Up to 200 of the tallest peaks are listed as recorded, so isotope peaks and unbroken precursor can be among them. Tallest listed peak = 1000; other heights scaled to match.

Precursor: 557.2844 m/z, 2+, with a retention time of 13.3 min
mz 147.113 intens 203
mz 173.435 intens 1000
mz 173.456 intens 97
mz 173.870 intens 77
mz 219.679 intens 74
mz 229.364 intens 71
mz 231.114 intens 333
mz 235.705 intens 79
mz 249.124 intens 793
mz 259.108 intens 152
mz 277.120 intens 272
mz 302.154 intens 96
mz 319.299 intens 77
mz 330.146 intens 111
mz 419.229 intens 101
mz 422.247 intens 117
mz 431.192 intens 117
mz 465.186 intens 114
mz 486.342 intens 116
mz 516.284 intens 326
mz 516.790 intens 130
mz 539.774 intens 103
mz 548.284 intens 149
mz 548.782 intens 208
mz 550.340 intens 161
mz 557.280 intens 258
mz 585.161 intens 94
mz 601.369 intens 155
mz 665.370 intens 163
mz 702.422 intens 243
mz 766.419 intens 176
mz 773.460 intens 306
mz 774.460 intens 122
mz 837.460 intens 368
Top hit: EFATDKM(+15.99)KK
Reliability: 99%
Monoisotopic mass: 1112.5536 Da
Mass error: +0.6 ppm
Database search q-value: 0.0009
From protein: Polyribonucleotide nucleotidyltransferase (pnp, Q18BI4)
Protein positions: 248-256
Precursor neutral mass: 1112.554 Da
Peak annotations: 147.113 (y1), 249.124 (a2), 259.108 (b2-H2O), 277.120 (b2), 330.146 (b3-H2O), 419.229 (y7^2+), 422.247 (y3), 431.192 (b4-H2O), 486.342 (y4-CH4SO), 548.284 (precursor-H2O^2+), 548.782 (precursor-NH3^2+), 550.340 (y4), 601.369 (y5-CH4SO), 665.370 (y5), 702.422 (y6-CH4SO), 766.419 (y6), 773.460 (y7-CH4SO), 774.460 (y7-CH4SO M+1), 837.460 (y7)

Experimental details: Taxonomy: Clostridioides difficile 630. Sample details: strain: 630; material: cell lysate; extract: RNA-bait pull-down eluate (streptavidin beads). Protease for the digest: trypsin. Tandem mass spectra were obtained on Orbitrap Fusion by means of HCD fragmentation.